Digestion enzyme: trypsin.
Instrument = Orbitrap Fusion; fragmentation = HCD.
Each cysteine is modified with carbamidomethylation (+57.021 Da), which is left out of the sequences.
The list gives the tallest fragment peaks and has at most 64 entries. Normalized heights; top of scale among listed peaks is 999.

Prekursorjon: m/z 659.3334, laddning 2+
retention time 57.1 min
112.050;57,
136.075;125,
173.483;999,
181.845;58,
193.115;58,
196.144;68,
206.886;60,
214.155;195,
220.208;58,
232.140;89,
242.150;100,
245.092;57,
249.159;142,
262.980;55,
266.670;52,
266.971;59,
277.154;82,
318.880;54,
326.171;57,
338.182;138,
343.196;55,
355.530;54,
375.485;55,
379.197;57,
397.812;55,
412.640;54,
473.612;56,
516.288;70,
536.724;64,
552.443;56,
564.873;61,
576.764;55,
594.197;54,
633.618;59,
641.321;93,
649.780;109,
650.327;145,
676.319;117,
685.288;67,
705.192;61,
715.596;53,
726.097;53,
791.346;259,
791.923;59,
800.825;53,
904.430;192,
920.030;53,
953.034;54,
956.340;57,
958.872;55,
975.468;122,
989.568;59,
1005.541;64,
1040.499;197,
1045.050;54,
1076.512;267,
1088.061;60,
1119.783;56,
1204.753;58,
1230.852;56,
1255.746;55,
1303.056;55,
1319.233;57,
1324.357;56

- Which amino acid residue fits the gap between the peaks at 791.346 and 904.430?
  It works out to 113.084, which fits leucine or isoleucine (L/I) (residue mass 113.084).

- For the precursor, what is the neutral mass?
  Subtract 1.00728 from the m/z and multiply the result by 2: 1316.652 Da.

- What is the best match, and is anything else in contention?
  QLTALDCGAGVGR
Estimated confidence: 99%

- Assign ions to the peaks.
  {"a2": 214.16, "y2": 232.14, "b2": 242.15, "b3-NH3": 326.17, "b3": 343.20, "y6": 516.29, "parent-H2O++": 650.33, "y7": 676.32, "y8": 791.35, "y9": 904.43, "y10": 975.47, "y11": 1076.51}

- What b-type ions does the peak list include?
  b2 and b3.

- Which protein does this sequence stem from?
  Alpha N-terminal protein methyltransferase 1 (CHLRE_06g274400v5, A0A2K3DNL8), residues 89 to 101.

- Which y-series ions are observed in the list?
  y2, y6, y7, y8, y9, y10 and y11.

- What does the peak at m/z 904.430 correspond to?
  The annotation at m/z 904.430 is y9, which stands for the last 9 residues (LDCGAGVGR), charge 1+.